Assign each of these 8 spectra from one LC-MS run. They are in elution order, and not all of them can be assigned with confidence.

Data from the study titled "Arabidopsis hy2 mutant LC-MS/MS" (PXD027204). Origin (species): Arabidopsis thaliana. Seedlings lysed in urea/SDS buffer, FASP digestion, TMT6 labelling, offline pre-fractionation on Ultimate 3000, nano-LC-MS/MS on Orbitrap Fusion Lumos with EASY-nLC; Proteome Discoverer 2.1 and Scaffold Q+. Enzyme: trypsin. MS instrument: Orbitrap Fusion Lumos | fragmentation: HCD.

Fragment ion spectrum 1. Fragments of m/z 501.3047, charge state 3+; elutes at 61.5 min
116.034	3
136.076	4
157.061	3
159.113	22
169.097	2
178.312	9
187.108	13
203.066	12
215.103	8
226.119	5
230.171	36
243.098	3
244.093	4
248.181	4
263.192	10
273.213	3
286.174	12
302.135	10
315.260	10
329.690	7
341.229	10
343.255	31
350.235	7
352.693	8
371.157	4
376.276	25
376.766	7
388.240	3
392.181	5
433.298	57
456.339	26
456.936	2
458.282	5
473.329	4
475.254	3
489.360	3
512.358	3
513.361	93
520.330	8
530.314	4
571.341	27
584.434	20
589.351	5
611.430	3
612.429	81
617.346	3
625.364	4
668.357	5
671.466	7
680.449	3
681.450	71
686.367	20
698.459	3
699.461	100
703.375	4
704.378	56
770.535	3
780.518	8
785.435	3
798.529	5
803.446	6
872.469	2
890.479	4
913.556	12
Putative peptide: (tmt)-IIGVSVDS(-h2o)SGK(tmt) - very likely, 85%
PTMs: a TMT 6/10/11-plex tag on the N-terminus, dehydration on S8 and a TMT 6/10/11-plex tag on K11; Molecular formula: C61[13C]8H118N14[15N]2O20; Measured neutral mass: 1500.892 Da
Fragment assignments:
- y1, 376.28
- y2, 433.30
- y3, 520.33
- y4, 589.35
- y5, 704.38
- y5++, 352.69
- y6, 803.45
- y7, 890.48
- b1, 343.26
- b2, 456.34
- b3, 513.36
- b4, 612.43
- b5, 699.46
- b6, 798.53
- b7, 913.56
- y4-H2O, 571.34
- y4-H2O++, 286.17
- y5-H2O, 686.37
- y6-H2O, 785.44
- y7-H2O, 872.47
- b5-H2O, 681.45
- b6-H2O, 780.52
- a1, 315.26
- a4, 584.43
- a5, 671.47
- a6, 770.54
- internal S(-h2o)S, 157.06
- internal VS-CO, 159.11
- internal VS-H2O, 169.10
- internal VS, 187.11
- internal VD, 215.10
- internal SVD, 302.14
- internal SVDS(-h2o), 371.16
- whole tag, 230.17

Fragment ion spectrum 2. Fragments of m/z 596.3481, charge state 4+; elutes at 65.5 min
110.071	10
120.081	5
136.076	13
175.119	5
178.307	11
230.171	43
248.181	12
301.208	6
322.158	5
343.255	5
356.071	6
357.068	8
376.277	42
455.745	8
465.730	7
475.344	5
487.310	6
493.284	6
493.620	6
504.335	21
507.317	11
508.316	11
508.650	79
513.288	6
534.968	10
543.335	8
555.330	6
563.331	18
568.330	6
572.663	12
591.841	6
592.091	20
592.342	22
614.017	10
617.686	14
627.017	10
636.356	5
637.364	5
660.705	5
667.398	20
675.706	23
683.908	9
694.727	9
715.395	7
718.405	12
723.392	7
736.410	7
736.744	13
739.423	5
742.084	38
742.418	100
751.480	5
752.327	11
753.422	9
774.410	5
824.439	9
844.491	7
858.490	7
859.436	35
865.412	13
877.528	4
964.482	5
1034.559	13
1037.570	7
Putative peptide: unassigned
Measured neutral mass: 2381.363 Da

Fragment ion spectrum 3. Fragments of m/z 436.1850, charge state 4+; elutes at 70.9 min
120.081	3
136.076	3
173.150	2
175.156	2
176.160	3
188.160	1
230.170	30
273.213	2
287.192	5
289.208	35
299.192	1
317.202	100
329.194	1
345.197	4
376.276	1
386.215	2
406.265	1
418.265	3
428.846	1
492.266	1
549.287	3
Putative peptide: (tmt)-DFGYSFPC(cam)DGPGR and a calcium ion in place of two protons (+37.947 Da), position not fixed by the fragments - toss-up, 40%
Measured neutral mass: 1740.711 Da
Fragment assignments:
- y3, 329.19
- y4, 386.22
- b1, 345.20
- b2, 492.27
- b3, 549.29
- a1, 317.20
- immonium F, 120.08
- immonium Y, 136.08
- whole tag, 230.17

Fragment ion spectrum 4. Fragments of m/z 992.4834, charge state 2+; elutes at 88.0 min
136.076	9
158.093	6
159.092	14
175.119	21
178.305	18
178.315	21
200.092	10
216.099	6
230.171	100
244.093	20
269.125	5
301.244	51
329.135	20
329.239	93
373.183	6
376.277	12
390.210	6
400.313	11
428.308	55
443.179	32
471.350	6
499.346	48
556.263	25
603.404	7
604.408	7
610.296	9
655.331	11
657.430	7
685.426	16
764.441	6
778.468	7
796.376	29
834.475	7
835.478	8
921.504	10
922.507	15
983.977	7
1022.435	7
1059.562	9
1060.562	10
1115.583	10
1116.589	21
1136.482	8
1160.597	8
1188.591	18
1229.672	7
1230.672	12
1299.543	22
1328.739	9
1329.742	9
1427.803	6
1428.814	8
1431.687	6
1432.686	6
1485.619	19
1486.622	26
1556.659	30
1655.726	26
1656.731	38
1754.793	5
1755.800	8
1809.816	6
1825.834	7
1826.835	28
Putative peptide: (tmt)-VVAWYD(-h2o)NEWGYSQR - very likely, 90%
PTMs: a TMT 6/10/11-plex tag on the N-terminus and dehydration on D6; Molecular formula: C90[13C]4H127N22[15N]O25; Measured neutral mass: 1982.952 Da
Fragment assignments:
- y1, 175.12
- y3, 390.21
- y5, 610.30
- y6, 796.38
- y9, 1136.48
- y10, 1299.54
- y11, 1485.62
- y12, 1556.66
- y13, 1655.73
- b1, 329.24
- b2, 428.31
- b3, 499.35
- b4, 685.43
- b8, 1188.59
- b10, 1431.69
- y1-NH3, 158.09
- y3-NH3, 373.18
- y8-NH3, 1022.44
- a1, 301.24
- a2, 400.31
- a3, 471.35
- a4, 657.43
- a8, 1160.60
- p-NH3++, 983.98
- internal SQ, 216.10
- internal NE, 244.09
- immonium Y, 136.08
- immonium W, 159.09
- whole tag, 230.17
- b10 M+1, 1432.69
- y11 M+1, 1486.62
- y13 M+1, 1656.73

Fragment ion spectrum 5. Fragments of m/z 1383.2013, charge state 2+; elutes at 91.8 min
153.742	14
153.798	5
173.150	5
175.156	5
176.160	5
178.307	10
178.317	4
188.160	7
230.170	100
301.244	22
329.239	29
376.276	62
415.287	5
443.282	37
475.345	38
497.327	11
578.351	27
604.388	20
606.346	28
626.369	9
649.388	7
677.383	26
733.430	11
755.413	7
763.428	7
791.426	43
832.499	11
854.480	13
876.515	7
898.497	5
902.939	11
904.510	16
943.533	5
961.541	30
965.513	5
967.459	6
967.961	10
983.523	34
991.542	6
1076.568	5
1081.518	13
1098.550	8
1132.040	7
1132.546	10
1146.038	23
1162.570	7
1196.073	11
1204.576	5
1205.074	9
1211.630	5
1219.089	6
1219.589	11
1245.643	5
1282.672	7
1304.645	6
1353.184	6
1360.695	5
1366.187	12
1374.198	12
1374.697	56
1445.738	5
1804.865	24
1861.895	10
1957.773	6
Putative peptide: (tmt)-VNYANISTNNYALDEVEEVK(tmt) plus a sodium ion in place of a proton (+21.982 Da), site not determined - very likely, 90%
Measured neutral mass: 2764.388 Da
Fragment assignments:
- y1, 376.28
- y2, 475.35
- y3, 604.39
- y4, 733.43
- y5, 832.50
- y6, 961.54
- y7, 1098.55
- y8, 1211.63
- y9, 1282.67
- y10, 1445.74
- y14, 1861.90
- y19++, 1219.09
- b1, 329.24
- b2, 443.28
- b3, 606.35
- b4, 677.38
- b5, 791.43
- b6, 904.51
- b7, 991.54
- b14, 1804.87
- y6-H2O, 943.53
- y7-NH3, 1081.52
- a1, 301.24
- a2, 415.29
- a3, 578.35
- a4, 649.39
- a5, 763.43
- a6, 876.52
- p-H2O++, 1374.20
- p-NH3++, 1374.70
- whole tag, 230.17
- y19++ M+1, 1219.59

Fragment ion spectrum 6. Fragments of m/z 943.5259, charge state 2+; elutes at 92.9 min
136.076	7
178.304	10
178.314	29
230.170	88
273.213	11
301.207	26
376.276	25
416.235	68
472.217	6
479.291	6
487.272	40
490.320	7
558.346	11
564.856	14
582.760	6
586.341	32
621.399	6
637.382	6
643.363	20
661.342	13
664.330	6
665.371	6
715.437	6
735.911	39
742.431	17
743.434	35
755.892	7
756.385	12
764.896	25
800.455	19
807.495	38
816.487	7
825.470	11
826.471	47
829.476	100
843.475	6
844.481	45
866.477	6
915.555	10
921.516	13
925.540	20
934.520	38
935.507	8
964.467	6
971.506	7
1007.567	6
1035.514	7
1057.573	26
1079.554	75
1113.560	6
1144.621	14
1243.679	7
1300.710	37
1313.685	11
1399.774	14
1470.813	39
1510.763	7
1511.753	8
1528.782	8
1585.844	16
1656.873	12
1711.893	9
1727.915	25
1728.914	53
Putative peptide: (tmt)-ADAVGVTVDGLFNK(tmt), carrying a sodium ion in place of a proton (+21.982 Da) at an undetermined site - very likely, 90%
Measured neutral mass: 1885.037 Da
Fragment assignments:
- y1, 376.28
- y2, 490.32
- y3, 637.38
- y5, 807.50
- y8, 1144.62
- y9, 1243.68
- y10, 1300.71
- y11, 1399.77
- y12, 1470.81
- y12++, 735.91
- y13, 1585.84
- b1, 301.21
- b2, 416.24
- b3, 487.27
- b4, 586.34
- b5, 643.36
- b6, 742.43
- b7, 843.48
- b9, 1079.55
- b13, 1510.76
- b7-H2O, 825.47
- a1, 273.21
- a4, 558.35
- p-H2O++, 934.52
- whole tag, 230.17

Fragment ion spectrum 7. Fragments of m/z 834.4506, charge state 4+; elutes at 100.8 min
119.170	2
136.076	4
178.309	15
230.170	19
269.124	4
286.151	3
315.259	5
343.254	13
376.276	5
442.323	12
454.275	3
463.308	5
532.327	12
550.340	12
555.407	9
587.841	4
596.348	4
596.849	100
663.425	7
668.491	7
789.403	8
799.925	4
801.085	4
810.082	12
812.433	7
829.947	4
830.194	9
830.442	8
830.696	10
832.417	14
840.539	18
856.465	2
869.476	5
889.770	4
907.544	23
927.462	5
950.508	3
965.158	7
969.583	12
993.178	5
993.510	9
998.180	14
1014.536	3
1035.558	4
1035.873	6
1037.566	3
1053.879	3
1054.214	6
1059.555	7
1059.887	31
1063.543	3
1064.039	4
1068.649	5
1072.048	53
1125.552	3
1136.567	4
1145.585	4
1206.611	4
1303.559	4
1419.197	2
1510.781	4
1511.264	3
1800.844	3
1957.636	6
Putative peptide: no confident match
Measured neutral mass: 3333.773 Da

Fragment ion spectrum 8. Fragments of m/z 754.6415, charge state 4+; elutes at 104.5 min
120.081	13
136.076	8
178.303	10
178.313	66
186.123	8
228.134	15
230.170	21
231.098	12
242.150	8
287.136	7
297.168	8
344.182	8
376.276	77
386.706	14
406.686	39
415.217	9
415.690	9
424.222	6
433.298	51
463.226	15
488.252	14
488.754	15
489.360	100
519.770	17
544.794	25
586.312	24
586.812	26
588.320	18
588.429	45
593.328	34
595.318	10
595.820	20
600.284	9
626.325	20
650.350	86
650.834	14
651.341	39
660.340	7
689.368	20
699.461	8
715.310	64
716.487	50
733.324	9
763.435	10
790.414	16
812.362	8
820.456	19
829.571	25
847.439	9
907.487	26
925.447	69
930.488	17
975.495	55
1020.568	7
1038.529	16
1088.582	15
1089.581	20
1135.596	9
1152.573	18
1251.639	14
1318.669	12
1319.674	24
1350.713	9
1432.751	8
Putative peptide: none found
Measured neutral mass: 3014.537 Da